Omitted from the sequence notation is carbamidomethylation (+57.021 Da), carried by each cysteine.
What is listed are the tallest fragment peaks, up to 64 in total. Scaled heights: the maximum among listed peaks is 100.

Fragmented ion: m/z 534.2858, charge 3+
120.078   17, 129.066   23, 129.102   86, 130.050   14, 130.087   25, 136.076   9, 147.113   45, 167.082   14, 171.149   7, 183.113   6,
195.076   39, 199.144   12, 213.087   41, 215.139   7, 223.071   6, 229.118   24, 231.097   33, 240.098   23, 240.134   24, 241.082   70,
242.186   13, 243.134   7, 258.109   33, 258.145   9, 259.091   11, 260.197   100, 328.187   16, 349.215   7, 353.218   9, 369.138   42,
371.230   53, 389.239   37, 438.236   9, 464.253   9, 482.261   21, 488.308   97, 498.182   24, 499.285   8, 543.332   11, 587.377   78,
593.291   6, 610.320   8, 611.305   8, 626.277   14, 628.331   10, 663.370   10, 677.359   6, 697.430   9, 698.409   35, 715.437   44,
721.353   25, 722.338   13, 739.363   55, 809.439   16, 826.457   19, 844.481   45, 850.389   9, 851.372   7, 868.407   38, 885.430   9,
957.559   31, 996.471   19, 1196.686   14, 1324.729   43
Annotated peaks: y1 +K at 147.11, y2 +L at 260.20, y3 +E at 389.24, y4 +V at 488.31, y5 +V at 587.38, y6 +Q at 715.44, y7 +E at 844.48, y8 +L at 957.56, y9 2+ +K at 543.33, b2 +EE at 259.09, y1-H2O at 129.10, y1-NH3 at 130.09, y2-H2O at 242.19, y3-H2O at 371.23, y6-H2O at 697.43, y6-NH3 at 698.41, y6-H2O 2+ at 349.22, y10-H2O at 1196.69, y11-NH3 2+ at 663.37, b2-H2O at 241.08, b3-H2O at 369.14, b4-H2O at 498.18, b5-H2O at 626.28, b6-H2O at 739.36, b7-H2O at 868.41, b8-H2O at 996.47, a2 at 231.10, int(VV-CO) at 171.15, int(VV) at 199.14, int(LE-CO) at 215.14, int(VE) at 229.12, int(EQ-H2O) at 240.10, int(EK-H2O) at 240.13, int(LE) at 243.13, int(EQ) at 258.11, int(EK) at 258.15, int(VVE) at 328.19, int(QEKL) at 499.29
Leading candidate: EEQEKLEQVVELK
Confidence: almost certain, 99%
Theoretical neutral mass: 1599.8356 Da | Explained intensity: 75% | Bonds covered: 10 of 12 | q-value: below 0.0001 | Taxon: Sordaria macrospora | Residues whose order the peaks leave open: Q3-E4

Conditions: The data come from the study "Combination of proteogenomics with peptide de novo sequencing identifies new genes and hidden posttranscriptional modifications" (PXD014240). Biological source: Sordaria macrospora. Conditions of this sample: strain: R19027 (wild type); genotype: wild type; genome: PRJNA391581; material: mycelium; time: 7 days; medium: BMM liquid medium; method: trypsin digestion, pH 8. The proteins were cleaved with trypsin.